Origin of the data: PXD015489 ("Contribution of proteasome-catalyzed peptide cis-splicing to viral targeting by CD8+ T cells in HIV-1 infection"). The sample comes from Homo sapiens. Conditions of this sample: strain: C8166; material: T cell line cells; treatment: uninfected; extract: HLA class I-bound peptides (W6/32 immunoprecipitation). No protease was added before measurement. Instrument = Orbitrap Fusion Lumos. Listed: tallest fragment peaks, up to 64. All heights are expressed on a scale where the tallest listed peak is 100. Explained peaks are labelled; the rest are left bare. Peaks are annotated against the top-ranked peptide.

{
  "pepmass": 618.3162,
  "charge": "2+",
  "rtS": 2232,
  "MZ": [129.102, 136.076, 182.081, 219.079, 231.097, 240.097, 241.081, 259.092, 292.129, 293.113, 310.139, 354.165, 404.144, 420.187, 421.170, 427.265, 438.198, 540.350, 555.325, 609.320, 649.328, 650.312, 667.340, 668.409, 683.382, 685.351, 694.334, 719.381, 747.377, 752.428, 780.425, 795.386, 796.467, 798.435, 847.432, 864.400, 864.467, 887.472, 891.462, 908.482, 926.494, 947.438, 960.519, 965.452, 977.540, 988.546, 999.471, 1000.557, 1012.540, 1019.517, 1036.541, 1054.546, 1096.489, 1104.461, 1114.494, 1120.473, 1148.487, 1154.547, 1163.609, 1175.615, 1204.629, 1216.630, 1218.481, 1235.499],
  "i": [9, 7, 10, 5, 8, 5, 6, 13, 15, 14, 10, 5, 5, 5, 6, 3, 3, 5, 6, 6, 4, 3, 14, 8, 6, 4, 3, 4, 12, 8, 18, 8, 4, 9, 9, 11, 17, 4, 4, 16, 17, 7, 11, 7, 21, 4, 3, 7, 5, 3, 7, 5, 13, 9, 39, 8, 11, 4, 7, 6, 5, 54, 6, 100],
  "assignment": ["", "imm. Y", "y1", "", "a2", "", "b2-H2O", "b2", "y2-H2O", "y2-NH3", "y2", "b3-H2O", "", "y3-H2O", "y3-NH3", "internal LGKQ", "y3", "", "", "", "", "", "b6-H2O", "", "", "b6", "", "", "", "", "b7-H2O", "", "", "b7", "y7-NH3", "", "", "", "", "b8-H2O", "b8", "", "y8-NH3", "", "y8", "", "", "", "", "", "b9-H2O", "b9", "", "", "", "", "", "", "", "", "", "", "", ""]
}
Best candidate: EELGKQIQQY
How sure: 99%
PTMs: none; Molecular formula: C54H86N14O19; Intensity explained: 35%; Cleavages seen: 5 of 9; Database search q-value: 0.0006; Source protein: Heat shock 70 kDa protein 4 (HSPA4, P34932); Position in protein: 700-709; Observed mass: 1234.618 Da; Order taken from the database: L3-Q6